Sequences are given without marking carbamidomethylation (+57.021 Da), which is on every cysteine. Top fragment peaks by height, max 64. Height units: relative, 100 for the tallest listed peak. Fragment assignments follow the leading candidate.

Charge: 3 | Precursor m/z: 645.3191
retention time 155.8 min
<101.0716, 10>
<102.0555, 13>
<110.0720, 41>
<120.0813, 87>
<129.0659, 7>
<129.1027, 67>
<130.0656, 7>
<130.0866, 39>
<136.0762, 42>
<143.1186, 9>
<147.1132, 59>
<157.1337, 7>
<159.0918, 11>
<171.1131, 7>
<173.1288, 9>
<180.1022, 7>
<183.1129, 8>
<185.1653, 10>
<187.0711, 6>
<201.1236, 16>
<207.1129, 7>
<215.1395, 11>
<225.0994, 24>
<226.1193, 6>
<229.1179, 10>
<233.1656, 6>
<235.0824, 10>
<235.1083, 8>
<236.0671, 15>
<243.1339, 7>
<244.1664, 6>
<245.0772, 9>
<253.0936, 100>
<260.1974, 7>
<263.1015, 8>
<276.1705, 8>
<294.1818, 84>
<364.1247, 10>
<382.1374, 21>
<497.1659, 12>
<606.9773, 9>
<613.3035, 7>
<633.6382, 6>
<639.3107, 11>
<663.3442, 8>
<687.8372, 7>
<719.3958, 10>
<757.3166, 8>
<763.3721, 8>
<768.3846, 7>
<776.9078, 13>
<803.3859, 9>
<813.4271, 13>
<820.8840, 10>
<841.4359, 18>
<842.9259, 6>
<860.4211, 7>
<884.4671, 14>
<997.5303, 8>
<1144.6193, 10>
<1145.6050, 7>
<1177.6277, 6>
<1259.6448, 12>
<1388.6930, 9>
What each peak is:
147.1132  y1
294.1818  y2
1177.6277  y11
719.3958  y13^2
776.9078  y14^2
841.4359  y15^2
606.9773  y16^3
253.0936  b2
382.1374  b3
497.1659  b4
757.3166  b6
763.3721  b14^2
820.8840  b15^2
129.1027  y1-H2O
130.0866  y1-NH3
276.1705  y2-H2O
768.3846  y14-NH3^2
235.0824  b2-H2O
364.1247  b3-H2O
225.0994  a2
639.3107  p-H2O^3
173.1288  int. SL-CO
183.1129  int. SL-H2O
187.0711  int. AD
201.1236  int. SL
235.1083  int. DF-CO
245.0772  int. ED
263.1015  int. DF
101.0716  imm. Q
102.0555  imm. E
110.0720  imm. H
120.0813  imm. F
Call: DHEDFLASLARAQADFK
Confidence in the match: probable
Modifications: none; Elemental formula: C85H128N24O28; Matched intensity: 71%; Backbone bonds with an ion: 8 of 16; From protein: Spectrin alpha chain, erythrocytic 1 (SPTA1, P02549); Protein positions: 2084-2100; Protein's organism: Homo sapiens; Precursor neutral mass: 1932.935 Da; Order not fixed by the main ion series: F5-L6, A7-A14

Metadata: The sample analysed here came from Homo sapiens. Experimental condition: method: Q Exactive, LC-MS/MS. Protease: trypsin. Peptides were fragmented with HCD.